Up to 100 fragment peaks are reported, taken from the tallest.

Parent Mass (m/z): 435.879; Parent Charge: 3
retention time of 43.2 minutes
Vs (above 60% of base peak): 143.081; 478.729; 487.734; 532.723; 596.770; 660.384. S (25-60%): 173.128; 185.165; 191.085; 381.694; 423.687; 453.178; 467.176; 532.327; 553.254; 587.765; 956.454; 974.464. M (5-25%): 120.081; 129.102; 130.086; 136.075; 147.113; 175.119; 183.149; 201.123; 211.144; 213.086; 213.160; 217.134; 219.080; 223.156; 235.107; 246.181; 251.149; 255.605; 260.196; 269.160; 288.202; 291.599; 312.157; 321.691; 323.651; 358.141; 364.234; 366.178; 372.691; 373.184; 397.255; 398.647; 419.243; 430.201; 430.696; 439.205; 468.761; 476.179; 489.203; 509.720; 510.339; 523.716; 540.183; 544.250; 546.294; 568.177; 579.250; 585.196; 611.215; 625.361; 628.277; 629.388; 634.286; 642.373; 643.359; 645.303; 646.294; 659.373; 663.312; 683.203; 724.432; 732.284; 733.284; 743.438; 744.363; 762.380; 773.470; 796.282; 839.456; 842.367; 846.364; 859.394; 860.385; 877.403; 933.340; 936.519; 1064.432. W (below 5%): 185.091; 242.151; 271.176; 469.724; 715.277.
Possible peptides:
1. ISMPDVDLHLK with a calcium ion in place of two protons (+37.947 Da) (unlocalised): probable
Precursor neutral mass: 1304.615 Da
Ion assignments:
- y_1-H2O, 129.102
- y_1-NH3, 130.086
- y_1, 147.113
- a_2, 173.128
- int(PD-CO), 185.091
- int(SM-CO), 191.085
- b_2, 201.123
- int(PD), 213.086
- int(SM), 219.080
- int(LH-CO), 223.156
- int(LH), 251.149
- y_2, 260.196
- int(PDV), 312.157
- int(LHL), 364.234
- y_6-H2O²⁺, 372.691
- y_6-NH3²⁺, 373.184
- y_6²⁺, 381.694
- y_3, 397.255
- prec-NH3³⁺, 430.201
- y_7-NH3²⁺, 430.696
- y_7²⁺, 439.205
- y_8-H2O²⁺, 478.729
- y_8²⁺, 487.734
- y_4, 510.339
- b_9²⁺, 523.716
- y_9²⁺, 553.254
- y_10-H2O²⁺, 587.765
- y_10²⁺, 596.770
- y_5-H2O, 645.303
- y_5, 663.312
- y_6-H2O, 744.363
- y_6, 762.380
- b_7, 796.282
- y_7-H2O, 859.394
- y_7-NH3, 860.385
- y_7, 877.403
- y_8-H2O, 956.454
- y_8, 974.464

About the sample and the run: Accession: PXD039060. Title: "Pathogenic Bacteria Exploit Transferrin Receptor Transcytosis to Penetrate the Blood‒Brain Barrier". The sample was prepared from Homo sapiens. Conditions of this sample: strain: HBMEC (human brain microvascular endothelial cells). Proteolysis: trypsin. For these measurements the instrument was Q Exactive HF and fragmentation was done by HCD.